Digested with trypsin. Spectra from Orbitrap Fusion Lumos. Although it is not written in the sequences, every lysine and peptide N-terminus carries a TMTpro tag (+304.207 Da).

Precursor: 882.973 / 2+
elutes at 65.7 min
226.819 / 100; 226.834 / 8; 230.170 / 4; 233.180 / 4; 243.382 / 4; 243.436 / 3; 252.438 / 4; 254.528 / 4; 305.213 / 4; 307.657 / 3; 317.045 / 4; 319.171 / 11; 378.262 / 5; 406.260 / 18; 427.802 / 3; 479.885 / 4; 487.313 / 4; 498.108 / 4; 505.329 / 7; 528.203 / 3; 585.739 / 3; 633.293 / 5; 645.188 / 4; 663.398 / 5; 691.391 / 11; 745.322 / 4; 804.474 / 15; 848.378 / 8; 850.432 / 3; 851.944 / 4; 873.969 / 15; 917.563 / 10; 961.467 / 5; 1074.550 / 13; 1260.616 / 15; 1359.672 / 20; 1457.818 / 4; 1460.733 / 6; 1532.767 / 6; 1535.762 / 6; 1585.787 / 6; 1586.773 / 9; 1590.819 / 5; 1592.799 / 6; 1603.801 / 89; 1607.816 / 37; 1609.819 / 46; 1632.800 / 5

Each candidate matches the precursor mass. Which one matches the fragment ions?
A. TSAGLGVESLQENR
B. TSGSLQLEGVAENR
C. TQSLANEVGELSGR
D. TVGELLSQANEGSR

Answer: D (TVGELLSQANEGSR). For the b and y ions, the match counts are 3 for A, 3 for B, 4 for C and 13 for D.

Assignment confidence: firm, 99%
Fragment annotation: 1359.67 y13 | 406.26 b1 | 804.47 b5 | 873.97 precursor-H2O++ | 1260.62 y12 | 1074.55 y10 | 691.39 b4 | 319.17 y3 | 917.56 b6 | 848.38 y8 | 505.33 b2 | 1590.82 b13 | 961.47 y9 | 633.29 y6 | 378.26 a1 | 663.40 a4 | 305.21 whole tag | 487.31 b2-H2O